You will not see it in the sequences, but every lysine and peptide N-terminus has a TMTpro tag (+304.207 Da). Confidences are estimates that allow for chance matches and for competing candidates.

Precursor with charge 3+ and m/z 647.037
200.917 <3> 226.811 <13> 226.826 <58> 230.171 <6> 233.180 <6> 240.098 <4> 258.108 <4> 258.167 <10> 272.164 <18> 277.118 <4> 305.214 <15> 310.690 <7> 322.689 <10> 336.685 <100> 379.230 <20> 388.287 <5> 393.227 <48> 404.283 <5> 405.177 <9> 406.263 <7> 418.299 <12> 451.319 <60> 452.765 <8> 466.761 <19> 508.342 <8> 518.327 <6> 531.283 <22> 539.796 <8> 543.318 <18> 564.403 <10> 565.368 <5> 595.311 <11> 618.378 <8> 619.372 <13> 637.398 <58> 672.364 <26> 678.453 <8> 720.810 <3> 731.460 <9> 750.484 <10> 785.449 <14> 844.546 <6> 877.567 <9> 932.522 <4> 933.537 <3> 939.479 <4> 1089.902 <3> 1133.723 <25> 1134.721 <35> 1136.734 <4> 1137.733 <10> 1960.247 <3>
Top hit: THEIFEQIWK, 99%
PTMs: only the fixed ones
Monoisotopic mass: 1938.0860 Da
Share of listed intensity explained: 58%
Backbone bonds with an ion: 9 of 9
Taxon: Bdellovibrio bacteriovorus
Ions assigned:
ion	m/z
y1	451.319
y2	637.398
y3	750.484
b1	406.263
b2	543.318
b2²⁺	272.164
b3	672.364
b3²⁺	336.685
b4	785.449
b4²⁺	393.227
b5	932.522
b5²⁺	466.761
b6²⁺	531.283
b7²⁺	595.311
y2-NH3²⁺	310.690
int. EQ-H2O	240.098
int. EQ	258.108
int. FE	277.118
int. FEQ	405.177
cleaved tag	305.214

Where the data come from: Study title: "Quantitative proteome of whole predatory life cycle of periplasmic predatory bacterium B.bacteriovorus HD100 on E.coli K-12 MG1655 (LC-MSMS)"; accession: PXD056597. Sampled organism(s): Bdellovibrio bacteriovorus HD100. Sample details: strain: HD100 and K-12 MG1655; material: cell pellet; genotype: wild type; medium: Ca/HEPES buffer. The protein sample was treated with trypsin for digestion. Source instrument: Orbitrap Fusion Lumos.